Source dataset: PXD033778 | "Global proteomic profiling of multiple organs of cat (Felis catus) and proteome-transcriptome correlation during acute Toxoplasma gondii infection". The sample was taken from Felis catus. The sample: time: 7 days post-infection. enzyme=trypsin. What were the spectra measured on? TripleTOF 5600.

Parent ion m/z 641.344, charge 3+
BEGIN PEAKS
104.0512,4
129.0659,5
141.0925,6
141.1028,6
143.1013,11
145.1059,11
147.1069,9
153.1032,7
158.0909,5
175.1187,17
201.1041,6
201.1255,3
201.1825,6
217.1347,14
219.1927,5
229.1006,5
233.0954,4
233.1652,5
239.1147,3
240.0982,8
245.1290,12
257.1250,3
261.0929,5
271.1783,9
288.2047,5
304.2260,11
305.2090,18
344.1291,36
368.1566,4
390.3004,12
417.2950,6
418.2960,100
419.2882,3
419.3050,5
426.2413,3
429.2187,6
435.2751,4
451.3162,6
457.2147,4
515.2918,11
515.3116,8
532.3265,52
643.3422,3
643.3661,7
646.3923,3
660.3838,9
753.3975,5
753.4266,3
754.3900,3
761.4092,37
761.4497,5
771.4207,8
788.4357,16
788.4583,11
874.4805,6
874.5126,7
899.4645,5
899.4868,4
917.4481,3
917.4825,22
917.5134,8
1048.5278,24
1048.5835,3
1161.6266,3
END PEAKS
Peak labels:
- 175.1187: y1 +R
- 288.2047: y2 +L
- 435.2751: y3 +F
- 532.3265: y4 +P
- 660.3838: y5 +Q
- 788.4357: y6 +Q
- 917.4825: y7 +E
- 1048.5278: y8 +M
- 1161.6266: y9 +I
- 418.2960: b1 +[iTRAQ8plex]-I
- 646.3923: b3 +PM
- 761.4092: b4 +D
- 874.5126: b5 +I
- 158.0909: y1-NH3
- 271.1783: y2-NH3
- 515.2918: y4-NH3
- 643.3661: y5-NH3
- 771.4207: y6-NH3
- 899.4645: y7-H2O
- 390.3004: a1
- 201.1041: int. PM-CO
- 217.1347: int. PF-CO
- 229.1006: int. PM
- 233.0954: int. ME-CO
- 245.1290: int. PF
- 257.1250: int. QQ
- 261.0929: int. ME
- 344.1291: int. PMD
- 457.2147: int. PMDI
- 104.0512: immonium M
Likeliest peptide: [iTRAQ8plex]-IPMDIMEQQPFLR
Match confidence: 0.99
Also possible: nothing close
Modified residues: an iTRAQ 8-plex tag on the N-terminus | Molecular formula: C79[13C]7H140N21[15N]O23S2 | Theoretical neutral mass: 1921.0108 Da | Intensity explained: 68% | Backbone bonds with an ion: 11 of 12 | Source protein: Anion exchange protein (SLC4A4, A0ABI7XV37) | Taxon: Felis catus | Observed mass: 1921.010 Da